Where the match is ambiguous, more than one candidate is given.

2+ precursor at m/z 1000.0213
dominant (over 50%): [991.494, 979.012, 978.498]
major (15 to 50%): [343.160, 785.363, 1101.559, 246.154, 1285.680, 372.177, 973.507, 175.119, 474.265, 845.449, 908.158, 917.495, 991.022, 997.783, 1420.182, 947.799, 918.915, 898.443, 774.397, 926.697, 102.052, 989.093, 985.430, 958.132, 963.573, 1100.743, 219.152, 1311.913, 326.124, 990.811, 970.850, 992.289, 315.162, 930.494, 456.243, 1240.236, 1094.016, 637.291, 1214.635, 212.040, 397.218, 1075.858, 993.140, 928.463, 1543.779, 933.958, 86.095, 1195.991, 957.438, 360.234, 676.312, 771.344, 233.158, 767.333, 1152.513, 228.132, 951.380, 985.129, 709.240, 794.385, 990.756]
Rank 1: LNDLEEALQQAK[Carbamyl]EDLAR [high, 90%]
PTMs: carbamylation on K12 | Elemental formula: C83H139N25O32 | Error: +13.1 ppm | Intensity explained: 39% | Bond coverage: 12 of 16 | Taxon: Homo sapiens | Observed mass: 1998.028 Da | Order not shown by the fragments: L1-N2, K12-E13, D14-L15
Peak assignments:
86.095	immonium L/I
175.119	y1
228.132	b2
246.154	y2
315.162	a3
343.160	b3
372.177	internal LEE
456.243	b4
474.265	y4
774.397	y6
785.363	b7
845.449	y7
898.443	b8
973.507	y8
991.022	prec-H2O 2+
991.494	prec-NH3 2+
1101.559	y9
1214.635	y10
1285.680	y11
1543.779	y13

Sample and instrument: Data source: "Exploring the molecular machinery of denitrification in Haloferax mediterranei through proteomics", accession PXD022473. The sample is from Haloferax mediterranei ATCC 33500. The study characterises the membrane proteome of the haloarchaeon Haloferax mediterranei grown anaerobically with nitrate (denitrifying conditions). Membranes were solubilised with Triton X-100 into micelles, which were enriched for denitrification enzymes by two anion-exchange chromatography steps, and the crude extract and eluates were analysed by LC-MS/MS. Sample details: strain: R-4 (ATCC 33500); material: membrane fraction (detergent micelles); genotype: wild type; treatment: anaerobic with 50 mM nitrate (denitrifying); time: 6 days anaerobic incubation; medium: 20% salt water with 0.5% yeast extract; extract: Triton X-100 solubilised membrane proteins; method: reversed-phase peptide LC, positive ESI QTOF, Auto MS/MS. Protease used: trypsin. Peptides were fragmented with CID.